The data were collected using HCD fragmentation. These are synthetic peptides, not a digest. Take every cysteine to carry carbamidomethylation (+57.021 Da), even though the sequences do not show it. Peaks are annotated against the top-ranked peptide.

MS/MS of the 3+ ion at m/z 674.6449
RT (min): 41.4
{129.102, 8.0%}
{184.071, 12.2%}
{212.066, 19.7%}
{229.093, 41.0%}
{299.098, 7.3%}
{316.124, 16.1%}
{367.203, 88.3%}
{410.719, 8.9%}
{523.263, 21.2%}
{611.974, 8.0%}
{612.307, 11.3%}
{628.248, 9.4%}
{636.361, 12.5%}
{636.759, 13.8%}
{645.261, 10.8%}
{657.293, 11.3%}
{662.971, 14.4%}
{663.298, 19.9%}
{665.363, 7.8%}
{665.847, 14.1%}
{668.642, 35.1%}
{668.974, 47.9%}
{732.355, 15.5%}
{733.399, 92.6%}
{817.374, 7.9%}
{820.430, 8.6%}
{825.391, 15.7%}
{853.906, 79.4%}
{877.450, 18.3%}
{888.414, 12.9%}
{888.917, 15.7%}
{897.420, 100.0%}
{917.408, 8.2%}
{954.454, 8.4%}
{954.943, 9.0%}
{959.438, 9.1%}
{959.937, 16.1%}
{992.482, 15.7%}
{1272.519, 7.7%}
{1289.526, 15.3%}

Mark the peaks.
523.263  y4
733.399  y6
367.203  y6++
820.430  y7
410.719  y7++
877.450  y8
992.482  y9
732.355  y12++
825.391  y13++
853.906  y14++
897.420  y15++
229.093  b2
316.124  b3
1289.526  b11
888.414  y15-H2O++
888.917  y15-NH3++
212.066  b2-NH3
299.098  b3-NH3
636.759  b11-NH3++
668.642  precursor-H2O+++
668.974  precursor-NH3+++

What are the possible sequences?
NNSGWRWEDGSPLNFSR
Assignment confidence: 99%

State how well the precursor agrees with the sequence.
Referenced to the computed m/z of 674.6453, the error is -0.6 ppm.

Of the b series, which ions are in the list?
b2, b3 and b11.